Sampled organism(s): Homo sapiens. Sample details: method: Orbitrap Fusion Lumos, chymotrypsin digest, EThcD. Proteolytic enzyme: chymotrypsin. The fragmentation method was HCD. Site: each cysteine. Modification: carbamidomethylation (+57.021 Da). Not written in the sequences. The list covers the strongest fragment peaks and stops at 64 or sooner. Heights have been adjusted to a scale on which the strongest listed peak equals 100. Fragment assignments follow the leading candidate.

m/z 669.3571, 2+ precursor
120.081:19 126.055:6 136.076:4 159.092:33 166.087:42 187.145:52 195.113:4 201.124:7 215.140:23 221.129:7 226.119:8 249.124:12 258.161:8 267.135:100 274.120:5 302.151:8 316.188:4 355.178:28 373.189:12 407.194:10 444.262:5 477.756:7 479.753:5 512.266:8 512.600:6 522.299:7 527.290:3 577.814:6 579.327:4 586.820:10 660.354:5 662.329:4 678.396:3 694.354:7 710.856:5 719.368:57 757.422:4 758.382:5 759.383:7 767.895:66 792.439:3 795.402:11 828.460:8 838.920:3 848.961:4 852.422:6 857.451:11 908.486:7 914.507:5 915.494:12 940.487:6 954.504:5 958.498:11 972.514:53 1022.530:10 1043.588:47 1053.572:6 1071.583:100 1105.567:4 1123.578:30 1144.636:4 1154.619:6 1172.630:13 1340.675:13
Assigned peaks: 166.087 (y1 +F); 267.135 (y2 +T); 852.422 (y8); 1022.530 (y10 +GL); 1123.578 (y11 +T); 215.140 (b2 +TL); 316.188 (b3 +T); 757.422 (b7); 828.460 (b8 +A); 915.494 (b9 +S); 972.514 (b10 +G); 1071.583 (b11 +V); 1172.630 (b12 +T); 586.820 (b12^2); 249.124 (y2-H2O); 1105.567 (y11-H2O); 954.504 (b10-H2O); 477.756 (b10-H2O^2); 1053.572 (b11-H2O); 527.290 (b11-H2O^2); 1154.619 (b12-H2O); 577.814 (b12-H2O^2); 187.145 (a2); 1043.588 (a11); 1144.636 (a12); 660.354 (p-H2O^2); 201.124 (int VT); 120.081 (immonium F)
Hits:
- TLTGLRDASGVTF | 99%
Elemental formula: C58H96N16O20
Calculated monoisotopic mass: 1336.6987 Da
Precursor mass error: +0.7 ppm
Explained intensity: 60%
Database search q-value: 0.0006
Protein's organism: Homo sapiens
Neutral mass: 1336.700 Da
Specificity: one end was not made by the enzyme